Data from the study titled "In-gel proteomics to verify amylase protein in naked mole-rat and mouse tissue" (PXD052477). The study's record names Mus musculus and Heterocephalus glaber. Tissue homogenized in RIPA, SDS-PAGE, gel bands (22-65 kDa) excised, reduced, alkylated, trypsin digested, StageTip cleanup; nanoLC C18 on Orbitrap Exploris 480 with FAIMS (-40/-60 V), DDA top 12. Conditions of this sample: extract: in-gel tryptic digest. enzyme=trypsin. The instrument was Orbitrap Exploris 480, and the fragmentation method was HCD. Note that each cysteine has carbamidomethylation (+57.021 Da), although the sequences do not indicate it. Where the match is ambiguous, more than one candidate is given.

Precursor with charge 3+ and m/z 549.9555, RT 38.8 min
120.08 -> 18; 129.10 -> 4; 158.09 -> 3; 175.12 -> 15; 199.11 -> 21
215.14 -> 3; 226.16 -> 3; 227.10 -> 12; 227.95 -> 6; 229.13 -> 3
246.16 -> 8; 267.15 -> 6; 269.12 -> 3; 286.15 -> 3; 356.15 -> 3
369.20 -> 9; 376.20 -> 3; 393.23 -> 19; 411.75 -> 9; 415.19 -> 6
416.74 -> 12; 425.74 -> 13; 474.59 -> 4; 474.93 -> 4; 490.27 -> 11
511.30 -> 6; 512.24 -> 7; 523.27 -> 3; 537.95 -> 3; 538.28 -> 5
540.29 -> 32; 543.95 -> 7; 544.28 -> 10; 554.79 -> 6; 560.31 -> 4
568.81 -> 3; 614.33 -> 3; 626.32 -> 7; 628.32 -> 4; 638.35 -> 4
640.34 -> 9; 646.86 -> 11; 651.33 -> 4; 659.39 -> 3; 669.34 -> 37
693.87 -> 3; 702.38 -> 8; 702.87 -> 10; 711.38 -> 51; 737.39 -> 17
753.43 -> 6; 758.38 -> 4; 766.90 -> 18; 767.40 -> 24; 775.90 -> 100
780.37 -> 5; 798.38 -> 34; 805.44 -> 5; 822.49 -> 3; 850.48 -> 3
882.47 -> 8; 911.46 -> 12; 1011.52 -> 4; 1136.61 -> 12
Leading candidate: PEERPKLEEFFAR (very strong)
Modifications: none | Elemental formula: C75H114N20O22 | Mass error: +1.8 ppm | Intensity explained: 85% | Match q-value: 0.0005 | Measured neutral mass: 1646.845 Da | Cleavage: one end was not made by the enzyme
Fragment ions: 175.12 [y1], 246.16 [y2], 393.23 [y3], 540.29 [y4], 669.34 [y5], 798.38 [y6], 911.46 [y7], 1136.61 [y9], 568.81 [y9^2+], 646.86 [y10^2+], 711.38 [y11^2+], 474.59 [y11^3+], 775.90 [y12^2+], 227.10 [b2], 356.15 [b3], 737.39 [b6], 369.20 [b6^2+], 850.48 [b7], 425.74 [b7^2+], 490.27 [b8^2+], 554.79 [b9^2+], 628.32 [b10^2+], 158.09 [y1-17], 229.13 [y2-17], 376.20 [y3-17], 523.27 [y4-17], 651.33 [y5-18], 780.37 [y6-18], 638.35 [y10-17^2+], 702.38 [y11-18^2+], 702.87 [y11-17^2+], 766.90 [y12-18^2+], 767.40 [y12-17^2+], 416.74 [b7-18^2+], 199.11 [a2], 822.49 [a7], 543.95 [precursor-18^3+], 544.28 [precursor-17^3+], 226.16 [PK internal], 286.15 [ER internal], 415.19 [EER internal], 511.30 [ERPK internal], 120.08 [F immonium], 474.93 [y11^3+ isotope]